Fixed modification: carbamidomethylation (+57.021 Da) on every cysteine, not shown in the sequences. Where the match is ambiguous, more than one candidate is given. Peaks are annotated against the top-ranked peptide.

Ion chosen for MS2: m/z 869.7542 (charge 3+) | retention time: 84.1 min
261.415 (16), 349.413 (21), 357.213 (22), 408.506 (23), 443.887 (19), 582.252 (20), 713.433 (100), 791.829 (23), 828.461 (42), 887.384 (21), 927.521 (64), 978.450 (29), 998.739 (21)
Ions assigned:
y6	713.433
y6²⁺	357.213
y7 +D	828.461
y8 +V	927.521
b5	582.252
b9	978.450
Candidates, best first:
  SVEHEPAVEEESDELVDPQTVLR (low)

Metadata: Species in the dataset: Ramazzottius varieornatus and Hypsibius exemplaris. Recorded for this sample: material: storage cells; treatment: starved 48 h. The protease used was trypsin. Instrument and fragmentation method: Orbitrap Exploris 480, HCD.